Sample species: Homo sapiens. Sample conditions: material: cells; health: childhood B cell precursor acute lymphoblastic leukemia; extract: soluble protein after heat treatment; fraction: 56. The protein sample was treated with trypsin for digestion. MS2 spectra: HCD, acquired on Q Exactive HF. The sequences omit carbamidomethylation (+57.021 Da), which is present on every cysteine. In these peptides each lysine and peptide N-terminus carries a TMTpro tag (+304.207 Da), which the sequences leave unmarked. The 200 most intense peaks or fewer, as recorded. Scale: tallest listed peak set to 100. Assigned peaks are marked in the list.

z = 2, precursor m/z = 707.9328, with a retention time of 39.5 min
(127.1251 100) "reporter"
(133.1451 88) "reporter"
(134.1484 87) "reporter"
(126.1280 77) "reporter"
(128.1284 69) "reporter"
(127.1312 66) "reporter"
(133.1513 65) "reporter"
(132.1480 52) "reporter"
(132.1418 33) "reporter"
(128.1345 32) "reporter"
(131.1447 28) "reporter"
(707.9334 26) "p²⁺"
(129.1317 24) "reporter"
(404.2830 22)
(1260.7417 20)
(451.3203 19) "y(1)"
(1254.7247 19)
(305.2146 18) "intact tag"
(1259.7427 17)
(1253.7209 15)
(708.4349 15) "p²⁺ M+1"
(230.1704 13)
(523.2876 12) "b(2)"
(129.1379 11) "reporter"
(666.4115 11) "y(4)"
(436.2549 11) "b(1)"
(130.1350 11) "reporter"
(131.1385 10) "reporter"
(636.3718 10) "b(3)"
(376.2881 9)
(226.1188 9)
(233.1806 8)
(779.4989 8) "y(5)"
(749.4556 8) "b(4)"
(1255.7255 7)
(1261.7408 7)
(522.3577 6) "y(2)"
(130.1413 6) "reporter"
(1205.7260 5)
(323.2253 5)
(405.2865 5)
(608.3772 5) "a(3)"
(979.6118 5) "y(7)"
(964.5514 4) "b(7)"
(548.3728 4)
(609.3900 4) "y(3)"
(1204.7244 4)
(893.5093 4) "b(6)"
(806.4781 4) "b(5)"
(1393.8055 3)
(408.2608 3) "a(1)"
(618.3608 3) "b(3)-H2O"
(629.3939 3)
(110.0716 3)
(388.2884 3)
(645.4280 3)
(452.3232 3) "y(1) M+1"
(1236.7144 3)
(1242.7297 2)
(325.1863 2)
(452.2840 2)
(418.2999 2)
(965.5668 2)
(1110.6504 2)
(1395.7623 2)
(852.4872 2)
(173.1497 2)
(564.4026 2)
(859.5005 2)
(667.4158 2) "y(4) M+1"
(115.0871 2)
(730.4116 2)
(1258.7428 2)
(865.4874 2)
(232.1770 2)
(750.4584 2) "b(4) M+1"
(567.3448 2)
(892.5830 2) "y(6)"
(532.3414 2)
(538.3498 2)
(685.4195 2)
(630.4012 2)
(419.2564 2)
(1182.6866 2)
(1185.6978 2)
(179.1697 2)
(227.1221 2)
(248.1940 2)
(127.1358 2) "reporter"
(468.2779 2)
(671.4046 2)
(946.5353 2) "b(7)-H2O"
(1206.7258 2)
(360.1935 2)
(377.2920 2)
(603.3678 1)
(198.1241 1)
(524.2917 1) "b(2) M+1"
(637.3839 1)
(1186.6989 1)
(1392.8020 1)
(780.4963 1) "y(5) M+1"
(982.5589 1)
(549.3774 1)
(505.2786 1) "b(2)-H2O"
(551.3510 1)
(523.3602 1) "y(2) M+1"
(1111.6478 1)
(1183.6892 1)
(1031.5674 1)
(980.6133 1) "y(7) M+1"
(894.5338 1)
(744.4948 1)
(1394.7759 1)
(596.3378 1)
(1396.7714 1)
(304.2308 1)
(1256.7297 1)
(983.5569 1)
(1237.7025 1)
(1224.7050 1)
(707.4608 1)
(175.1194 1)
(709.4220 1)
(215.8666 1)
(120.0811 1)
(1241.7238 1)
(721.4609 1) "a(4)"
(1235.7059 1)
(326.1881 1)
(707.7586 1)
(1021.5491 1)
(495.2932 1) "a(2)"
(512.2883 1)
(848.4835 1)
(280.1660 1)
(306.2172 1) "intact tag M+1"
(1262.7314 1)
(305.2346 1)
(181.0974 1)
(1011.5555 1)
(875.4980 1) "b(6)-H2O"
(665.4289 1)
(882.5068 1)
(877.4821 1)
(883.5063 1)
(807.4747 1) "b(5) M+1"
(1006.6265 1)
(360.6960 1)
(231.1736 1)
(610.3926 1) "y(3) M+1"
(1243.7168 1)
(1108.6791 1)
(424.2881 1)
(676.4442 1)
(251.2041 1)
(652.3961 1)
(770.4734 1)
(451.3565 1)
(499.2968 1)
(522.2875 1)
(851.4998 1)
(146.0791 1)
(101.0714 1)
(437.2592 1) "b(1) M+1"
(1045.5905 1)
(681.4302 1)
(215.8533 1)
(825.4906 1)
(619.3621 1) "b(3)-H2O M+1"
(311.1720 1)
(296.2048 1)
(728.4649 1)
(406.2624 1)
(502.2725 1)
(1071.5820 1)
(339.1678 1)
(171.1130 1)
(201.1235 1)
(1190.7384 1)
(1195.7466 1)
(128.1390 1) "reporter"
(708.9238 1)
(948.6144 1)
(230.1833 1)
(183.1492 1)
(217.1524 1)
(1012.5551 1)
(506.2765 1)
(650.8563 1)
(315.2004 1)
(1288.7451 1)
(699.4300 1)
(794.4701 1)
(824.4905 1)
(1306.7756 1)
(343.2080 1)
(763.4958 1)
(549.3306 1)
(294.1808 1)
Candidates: {"MSILGSAK": "firm"}
Precursor mass error: -0.0 ppm
Explained intensity: 74%
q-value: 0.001
Protein: Fatty acid synthase (FASN, P49327)
Taxon: Homo sapiens
Precursor neutral mass: 1413.851 Da
Cleavage: one end was not made by the enzyme
Order taken from the database: none